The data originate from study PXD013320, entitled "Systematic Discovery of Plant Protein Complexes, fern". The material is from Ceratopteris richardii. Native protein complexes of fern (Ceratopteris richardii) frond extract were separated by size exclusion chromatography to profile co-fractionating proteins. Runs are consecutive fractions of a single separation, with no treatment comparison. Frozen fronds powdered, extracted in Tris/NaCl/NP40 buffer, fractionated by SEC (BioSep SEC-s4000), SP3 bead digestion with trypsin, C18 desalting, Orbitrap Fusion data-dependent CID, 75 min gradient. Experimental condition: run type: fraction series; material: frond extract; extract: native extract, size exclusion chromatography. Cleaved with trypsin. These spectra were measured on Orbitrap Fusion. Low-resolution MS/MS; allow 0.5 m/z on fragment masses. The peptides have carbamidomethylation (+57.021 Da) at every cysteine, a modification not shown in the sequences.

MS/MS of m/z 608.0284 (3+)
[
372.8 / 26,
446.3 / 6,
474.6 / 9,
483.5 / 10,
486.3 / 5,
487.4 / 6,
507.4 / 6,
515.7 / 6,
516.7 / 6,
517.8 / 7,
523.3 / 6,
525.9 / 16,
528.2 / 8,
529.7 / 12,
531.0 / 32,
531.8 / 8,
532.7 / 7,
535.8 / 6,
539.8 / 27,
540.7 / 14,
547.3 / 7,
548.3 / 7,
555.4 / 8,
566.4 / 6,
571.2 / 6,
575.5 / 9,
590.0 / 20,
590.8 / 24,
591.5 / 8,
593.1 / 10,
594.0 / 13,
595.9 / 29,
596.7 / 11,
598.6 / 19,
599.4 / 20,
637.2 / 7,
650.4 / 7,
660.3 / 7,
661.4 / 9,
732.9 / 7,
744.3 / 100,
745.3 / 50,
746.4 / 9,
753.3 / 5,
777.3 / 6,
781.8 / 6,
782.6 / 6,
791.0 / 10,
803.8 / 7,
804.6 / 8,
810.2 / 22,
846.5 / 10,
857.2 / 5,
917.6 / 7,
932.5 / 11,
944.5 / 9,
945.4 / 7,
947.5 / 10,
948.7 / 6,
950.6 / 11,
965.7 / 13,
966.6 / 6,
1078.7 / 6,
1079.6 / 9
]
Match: LKPLAIELSLPQSLDGK
Conf.: very high
Modifications: none | Molecular formula: C83H144N20O25 | Error: +1.2 ppm | Matched intensity: 45% | Bond coverage: 8 of 16 | From protein: Lipoxygenase (KP509_04G085100, A0A8T2UYV8) | Residues the ladder does not order: L1-K2, P3-A5, P11-D15, G16-K17
Assigned peaks: y7^2 = 372.8; b9^2 = 483.5; b5 = 523.3; y10^2 = 529.7; b10-H2O^2 = 531.0; b10^2 = 539.8; y11^2 = 594.0; y12^2 = 650.4; y7 = 744.3; y7+i = 745.3; y15^2 = 791.0; b15^2 = 810.2; y9 = 944.5; y9+i = 945.4; b9 = 965.7; b9+i = 966.6; b10 = 1078.7